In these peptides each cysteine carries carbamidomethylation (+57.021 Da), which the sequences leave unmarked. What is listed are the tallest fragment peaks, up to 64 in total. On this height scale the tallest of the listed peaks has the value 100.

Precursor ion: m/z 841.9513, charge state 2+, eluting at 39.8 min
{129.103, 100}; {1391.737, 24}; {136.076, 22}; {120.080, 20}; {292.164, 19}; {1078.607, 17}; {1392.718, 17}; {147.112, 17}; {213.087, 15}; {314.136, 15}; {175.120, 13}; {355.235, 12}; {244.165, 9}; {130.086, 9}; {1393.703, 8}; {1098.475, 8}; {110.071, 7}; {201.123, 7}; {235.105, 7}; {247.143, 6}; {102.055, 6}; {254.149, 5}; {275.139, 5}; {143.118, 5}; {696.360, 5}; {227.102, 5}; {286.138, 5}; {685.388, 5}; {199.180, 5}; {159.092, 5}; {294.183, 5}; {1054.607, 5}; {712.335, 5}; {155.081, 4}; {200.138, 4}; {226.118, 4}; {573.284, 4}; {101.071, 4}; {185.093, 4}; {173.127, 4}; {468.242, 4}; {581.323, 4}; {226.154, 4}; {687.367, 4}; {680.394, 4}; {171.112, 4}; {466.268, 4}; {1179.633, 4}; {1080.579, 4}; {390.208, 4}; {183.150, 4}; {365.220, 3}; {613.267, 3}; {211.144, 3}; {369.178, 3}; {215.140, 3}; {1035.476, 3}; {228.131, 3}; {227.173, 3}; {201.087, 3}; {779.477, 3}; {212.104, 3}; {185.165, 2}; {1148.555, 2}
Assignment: YKPDTPMAVTITAFK (99%)
Modified residues: none | Precursor error: +7.8 ppm | Matched intensity: 55% | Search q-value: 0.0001 | Source protein: Large ribosomal subunit protein uL11m (AXX17_At4g40520, A0A384KJP0) | Order taken from the database: Y1-K2, P3-D4, P6-A8, T10-I11
Matched peaks:
* 120.080 = immonium F
* 129.103 = y(1)-H2O
* 130.086 = y(1)-NH3
* 136.076 = immonium Y
* 147.112 = y(1)
* 275.139 = b(2)-NH3
* 292.164 = b(2)
* 294.183 = y(2)
* 314.136 = int PDT
* 365.220 = y(3)
* 466.268 = y(4)
* 581.323 = y(11)-H2O++
* 613.267 = int PDTPMA
* 680.394 = y(6)
* 687.367 = y(13)-H2O++
* 696.360 = y(13)++
* 779.477 = y(7)
* 1078.607 = y(10)
* 1179.633 = y(11)
* 1391.737 = y(13)

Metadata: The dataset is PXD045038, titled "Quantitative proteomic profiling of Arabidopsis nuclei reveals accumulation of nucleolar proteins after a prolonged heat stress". Sample origin: Arabidopsis thaliana. Sample conditions: strain: Col-0; material: seedling nuclei; time: 15-day-old seedlings; medium: MS medium with 1% sucrose; extract: nuclear protein extract. Protease for the digest: trypsin. MS/MS acquired on Q Exactive Plus.